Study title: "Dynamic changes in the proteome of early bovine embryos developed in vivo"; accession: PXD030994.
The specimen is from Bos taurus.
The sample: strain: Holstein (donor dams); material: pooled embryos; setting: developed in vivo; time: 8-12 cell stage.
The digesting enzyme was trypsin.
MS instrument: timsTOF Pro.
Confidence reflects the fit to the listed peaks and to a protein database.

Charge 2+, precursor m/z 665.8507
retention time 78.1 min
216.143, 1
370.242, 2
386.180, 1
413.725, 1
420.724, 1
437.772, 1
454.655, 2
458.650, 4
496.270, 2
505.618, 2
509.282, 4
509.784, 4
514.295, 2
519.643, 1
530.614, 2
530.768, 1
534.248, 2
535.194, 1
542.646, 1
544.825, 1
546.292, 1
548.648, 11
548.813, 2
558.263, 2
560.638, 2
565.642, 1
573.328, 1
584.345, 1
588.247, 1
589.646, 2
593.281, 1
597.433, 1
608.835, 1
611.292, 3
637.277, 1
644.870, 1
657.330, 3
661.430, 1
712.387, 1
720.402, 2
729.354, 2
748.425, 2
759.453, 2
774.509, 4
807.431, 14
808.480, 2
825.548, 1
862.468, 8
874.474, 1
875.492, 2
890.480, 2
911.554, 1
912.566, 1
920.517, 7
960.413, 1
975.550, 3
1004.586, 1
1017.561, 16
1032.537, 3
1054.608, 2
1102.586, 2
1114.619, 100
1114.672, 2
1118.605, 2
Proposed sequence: TDPPLSFADLVR, secure
Modified residues: none | Formula: C60H95N15O19 | Precursor mass error: -4.5 ppm | Share of listed intensity explained: 61% | Bond coverage: 6 of 11 | Source protein: PIWIL3 (PIWIL3, E1B838) | Protein positions: 38-49 | Taxon: Bos taurus | Precursor neutral mass: 1329.687 Da | Stretches of unproven order: T1-D2, A8-R12
Annotated peaks: 1114.62 -> y10+, 1017.56 -> y9+, 807.43 -> y7+, 920.52 -> y8+, 509.78 -> y9++ isotope, 509.28 -> y9++, 611.29 -> b6+, 657.33 -> p-NH3++, 548.81 -> y10-H2O++, 720.40 -> y6+, 370.24 -> y3-NH3+, 573.33 -> y5+, 593.28 -> b6-H2O+